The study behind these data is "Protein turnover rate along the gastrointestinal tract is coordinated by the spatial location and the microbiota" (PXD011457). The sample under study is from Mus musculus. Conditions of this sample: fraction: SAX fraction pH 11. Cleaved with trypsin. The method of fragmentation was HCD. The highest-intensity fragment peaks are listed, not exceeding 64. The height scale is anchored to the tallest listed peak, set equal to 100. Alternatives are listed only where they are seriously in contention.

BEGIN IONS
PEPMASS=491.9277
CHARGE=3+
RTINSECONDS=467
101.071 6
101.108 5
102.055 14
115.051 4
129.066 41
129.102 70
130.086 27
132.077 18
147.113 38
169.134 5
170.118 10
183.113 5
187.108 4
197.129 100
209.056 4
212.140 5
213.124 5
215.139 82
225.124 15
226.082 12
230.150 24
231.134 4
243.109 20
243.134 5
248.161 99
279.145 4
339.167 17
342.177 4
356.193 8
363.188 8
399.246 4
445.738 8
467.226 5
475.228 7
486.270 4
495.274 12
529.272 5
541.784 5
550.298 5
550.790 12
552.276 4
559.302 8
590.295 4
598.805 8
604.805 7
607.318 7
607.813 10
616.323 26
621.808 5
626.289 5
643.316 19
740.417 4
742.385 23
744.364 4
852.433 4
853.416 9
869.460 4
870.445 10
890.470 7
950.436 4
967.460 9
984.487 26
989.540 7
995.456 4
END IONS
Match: EINQVNRKEDTK
Confidence in the match: confident
Molecular formula: C60H104N20O23; Theoretical neutral mass: 1472.7583 Da; Precursor error: +2.0 ppm; Matched intensity: 61%; Bonds covered: 7 of 11; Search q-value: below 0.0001; Source protein: Glycoprotein-N-acetylgalactosamine 3-beta-galactosyltransferase 1 (C1galt1, Q9JJ06); Residues: 346-357; Species: Mus musculus
Interpreted peaks: Q immonium = 101.07; K immonium = 101.11; a1 = 102.06; y1-H2O = 129.10; y1-NH3 = 130.09; y1 = 147.11; a2 = 215.14; b2-H2O = 225.12; y2-H2O = 230.15; y2-NH3 = 231.13; internal NQ = 243.11; b2 = 243.13; y2 = 248.16; b3-H2O = 339.17; internal NQV = 342.18; internal INQ = 356.19; y3 = 363.19; internal NRK = 399.25; y7++ = 445.74; b4-H2O = 467.23; y8-H2O++ = 486.27; y8++ = 495.27; internal RKED = 529.27; y9-H2O++ = 550.30; y9-NH3++ = 550.79; y9++ = 559.30; b10-H2O++ = 604.81; y10-H2O++ = 607.32; y10-NH3++ = 607.81; y10++ = 616.32; y7 = 890.47; y8 = 989.54